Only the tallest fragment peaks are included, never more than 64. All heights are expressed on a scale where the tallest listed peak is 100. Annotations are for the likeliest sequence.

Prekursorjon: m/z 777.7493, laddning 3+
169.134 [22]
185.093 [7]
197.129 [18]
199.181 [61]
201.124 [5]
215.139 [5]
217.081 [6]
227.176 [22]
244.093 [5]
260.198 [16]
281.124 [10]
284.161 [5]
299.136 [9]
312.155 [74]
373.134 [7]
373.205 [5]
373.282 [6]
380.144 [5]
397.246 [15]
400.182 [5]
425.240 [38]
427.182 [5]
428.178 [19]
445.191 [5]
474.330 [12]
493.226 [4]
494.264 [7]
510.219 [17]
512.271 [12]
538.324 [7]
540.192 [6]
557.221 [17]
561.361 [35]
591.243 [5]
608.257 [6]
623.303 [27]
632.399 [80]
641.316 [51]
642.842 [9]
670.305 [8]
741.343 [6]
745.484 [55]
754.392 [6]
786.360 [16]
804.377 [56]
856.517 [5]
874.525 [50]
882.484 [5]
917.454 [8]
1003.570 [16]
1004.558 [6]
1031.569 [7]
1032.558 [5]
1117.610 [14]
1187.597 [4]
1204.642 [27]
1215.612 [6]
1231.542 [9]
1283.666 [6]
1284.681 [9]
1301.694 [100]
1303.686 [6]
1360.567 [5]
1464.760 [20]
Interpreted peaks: y2 = 260.198, y3 = 373.282, y4 = 474.330, y5 = 561.361, y6 = 632.399, y7 = 745.484, y8 = 874.525, y9 = 1003.570, y10 = 1117.610, y11 = 1204.642, y12 = 1301.694, y13 = 1464.760, b2 = 227.176, b5 = 538.324, y8-H2O = 856.517, y12-NH3 = 1284.681, y12-NH3++ = 642.842, a2 = 199.181, int PV-CO = 169.134, int PS = 185.093, int PV = 197.129, int LS = 201.124, int TL = 215.139, int SE = 217.081, int NE = 244.093, int PSN-H2O = 281.124, int PSN = 299.136, int PVD = 312.155, int NEE = 373.134, int SEY = 380.144, int IPVD = 425.240, int PSNE = 428.178, int DLSE = 445.191, int LSEY = 493.226, int PVDLS = 512.271, int PSNEE = 557.221, int PVDLSE = 641.316, int PSNEEI = 670.305
Interpretation: LIPVDLSEYPSNEEIASTLLK
Confidence in the match: 99%
Molecular formula: C105H171N23O36; Calculated mass: 2330.2257 Da; Neutral mass: 2330.226 Da; Cleavage: one end was not made by the enzyme; Residues whose order the peaks leave open: P3-D5, L6-E8, L20-K21

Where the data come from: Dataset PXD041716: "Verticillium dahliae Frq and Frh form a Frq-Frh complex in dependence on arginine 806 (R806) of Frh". Taxon: Verticillium dahliae JR2. Conditions of this sample: strain: JR2; material: mycelium; medium: simulated xylem medium; time: 2 days; extract: GFP pull-down eluate. Digestion protease: trypsin. Instrument for these spectra: Q Exactive HF. The peak lists were processed by MaxQuant, which moves fragments of known charge to their 1+ m/z.